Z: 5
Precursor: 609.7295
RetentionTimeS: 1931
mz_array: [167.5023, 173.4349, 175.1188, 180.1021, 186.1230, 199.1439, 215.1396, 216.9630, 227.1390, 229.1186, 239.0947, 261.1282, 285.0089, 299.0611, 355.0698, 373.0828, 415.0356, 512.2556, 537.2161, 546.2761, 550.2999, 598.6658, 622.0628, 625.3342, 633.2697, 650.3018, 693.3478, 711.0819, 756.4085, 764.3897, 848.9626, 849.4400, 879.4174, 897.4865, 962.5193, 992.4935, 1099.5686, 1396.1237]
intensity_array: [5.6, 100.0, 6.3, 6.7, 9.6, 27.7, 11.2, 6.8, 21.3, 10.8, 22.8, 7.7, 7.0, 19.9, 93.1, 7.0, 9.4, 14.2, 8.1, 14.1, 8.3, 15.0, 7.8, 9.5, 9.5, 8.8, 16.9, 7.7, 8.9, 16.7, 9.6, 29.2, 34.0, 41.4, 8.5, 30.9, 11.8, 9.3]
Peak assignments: 897.4865 = y16++, 879.4174 = b8-NH3, 849.4400 = y7, 598.6658 = y16+++, 512.2556 = y4, 1099.5686 = y9, 848.9626 = y15++, 625.3342 = y5, 633.2697 = b6-NH3, 756.4085 = y13++, 650.3018 = b6, 962.5193 = y8, 550.2999 = y9++, 261.1282 = b2, 175.1188 = y1
Proposed sequence: IM[Oxidation]NFGAFVEILPGKEGLLHISHIAHER
Confidence: probable
Could also be: none
Mods: oxidation on M2 | Theoretical neutral mass: 3043.6066 Da | Precursor mass error: +1.5 ppm | Bonds covered: 11 of 26 | Source protein: Polyribonucleotide nucleotidyltransferase (pnp, Q18BI4) | Protein positions: 634-660 | Taxon: Clostridioides difficile | Measured neutral mass: 3043.611 Da | Order taken from the database: I1-M2, N3-A6, F7-L11, G13-K14, E15-L18, S21-H22, A24-E26

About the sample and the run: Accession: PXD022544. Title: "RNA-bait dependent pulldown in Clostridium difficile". The sample was obtained from Clostridioides difficile 630. The sample: strain: 630; material: cell lysate; extract: RNA-bait pull-down eluate (streptavidin beads). The proteins had been digested by trypsin. Which instrument and fragmentation? Orbitrap Fusion and HCD.